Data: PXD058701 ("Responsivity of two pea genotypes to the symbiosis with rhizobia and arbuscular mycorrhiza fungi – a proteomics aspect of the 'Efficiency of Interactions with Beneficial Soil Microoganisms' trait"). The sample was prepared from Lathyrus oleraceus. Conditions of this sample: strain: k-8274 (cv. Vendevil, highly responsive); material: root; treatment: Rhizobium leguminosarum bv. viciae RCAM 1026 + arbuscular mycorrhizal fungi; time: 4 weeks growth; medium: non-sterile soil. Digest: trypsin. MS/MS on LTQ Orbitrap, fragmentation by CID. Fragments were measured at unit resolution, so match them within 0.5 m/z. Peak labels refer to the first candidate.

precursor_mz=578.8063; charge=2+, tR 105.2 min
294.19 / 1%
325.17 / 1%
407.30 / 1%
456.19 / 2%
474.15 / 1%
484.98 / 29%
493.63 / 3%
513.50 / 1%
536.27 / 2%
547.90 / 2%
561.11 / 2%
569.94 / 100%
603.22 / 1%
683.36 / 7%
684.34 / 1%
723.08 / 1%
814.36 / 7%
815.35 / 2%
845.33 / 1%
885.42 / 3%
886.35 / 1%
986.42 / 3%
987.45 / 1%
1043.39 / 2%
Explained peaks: 294.19: y2+ | 536.27: y4+ | 683.36: y5+ | 814.36: y6+ | 885.42: y7+ | 986.42: y8+ | 493.63: y8++ | 484.98: y8-H2O++ | 325.17: b4-H2O+ | 456.19: b5-H2O+ | 603.22: b6-H2O+ | 569.94: precursor-H2O++ | 684.34: y5+ isotope | 815.35: y6+ isotope | 886.35: y7+ isotope | 987.45: y8+ isotope
Candidate: IGTAMFEIFK (very high)
Mods: none
Theoretical neutral mass: 1155.5998 Da
Share of listed intensity explained: 93%
Cleavages seen: 6 of 9
Precursor neutral mass: 1155.598 Da
Order not fixed by the main ion series: I1-G2, E7-I8, F9-K10